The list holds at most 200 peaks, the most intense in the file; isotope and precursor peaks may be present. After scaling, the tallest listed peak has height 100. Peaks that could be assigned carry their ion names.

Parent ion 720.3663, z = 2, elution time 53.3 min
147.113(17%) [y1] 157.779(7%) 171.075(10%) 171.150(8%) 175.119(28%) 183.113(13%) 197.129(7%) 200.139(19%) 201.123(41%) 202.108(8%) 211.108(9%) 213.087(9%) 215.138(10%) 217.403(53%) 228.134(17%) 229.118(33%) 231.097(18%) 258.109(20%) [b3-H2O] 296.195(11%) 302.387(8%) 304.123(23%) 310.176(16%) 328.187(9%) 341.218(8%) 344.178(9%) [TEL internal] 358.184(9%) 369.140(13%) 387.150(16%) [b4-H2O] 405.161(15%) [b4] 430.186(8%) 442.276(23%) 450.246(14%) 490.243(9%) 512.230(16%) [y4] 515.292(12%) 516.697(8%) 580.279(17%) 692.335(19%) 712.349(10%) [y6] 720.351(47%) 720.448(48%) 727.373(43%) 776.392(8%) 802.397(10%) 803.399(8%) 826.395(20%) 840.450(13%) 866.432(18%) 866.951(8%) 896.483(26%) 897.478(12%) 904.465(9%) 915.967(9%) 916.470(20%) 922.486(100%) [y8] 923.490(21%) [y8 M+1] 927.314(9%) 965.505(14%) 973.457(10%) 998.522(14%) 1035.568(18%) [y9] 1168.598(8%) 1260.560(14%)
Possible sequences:
- SSTELPLTVSYDK: 90%
Elemental formula: C63H102N14O24; Calculated mass: 1438.7191 Da; Error: -0.8 ppm; Intensity explained: 22%; Backbone bonds with an ion: 5 of 12; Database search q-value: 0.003; Measured neutral mass: 1438.718 Da

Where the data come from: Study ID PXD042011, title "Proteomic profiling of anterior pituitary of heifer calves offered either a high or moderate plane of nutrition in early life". The sample derives from Bos taurus. The sample: material: anterior pituitary; treatment: high plane of nutrition; time: 21 weeks of age. The proteins underwent trypsin digestion. Run on Q Exactive HF, fragmented with HCD.